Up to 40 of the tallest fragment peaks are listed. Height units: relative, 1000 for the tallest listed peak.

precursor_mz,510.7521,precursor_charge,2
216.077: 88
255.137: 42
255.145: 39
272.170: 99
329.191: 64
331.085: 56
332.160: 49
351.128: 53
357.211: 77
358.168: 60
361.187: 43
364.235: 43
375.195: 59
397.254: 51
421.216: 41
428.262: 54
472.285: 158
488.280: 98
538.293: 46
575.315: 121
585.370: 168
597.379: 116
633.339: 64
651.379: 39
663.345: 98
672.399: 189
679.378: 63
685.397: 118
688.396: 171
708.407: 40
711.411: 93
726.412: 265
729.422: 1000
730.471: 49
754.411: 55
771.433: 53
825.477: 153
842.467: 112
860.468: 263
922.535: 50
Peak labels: [(729.42, "y7"), (860.47, "y8"), (672.40, "y6"), (585.37, "y5"), (472.29, "y4"), (272.17, "y2"), (711.41, "y7-H2O"), (357.21, "GSLV internal"), (331.09, "b3-H2O"), (255.15, "y2-NH3")]
Peptide candidates:
  C[+57.0215]MGSLVTPR, secure, 99%
PTMs: carbamidomethylation on C1 | Elemental formula: C41H73N13O13S2 | Error: +0.4 ppm | Matched intensity: 48% | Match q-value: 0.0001 | Order not shown by the fragments: V6-T7, P8-R9

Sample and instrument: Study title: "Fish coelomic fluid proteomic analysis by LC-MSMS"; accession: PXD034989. The protease here was trypsin. Measured on timsTOF Pro.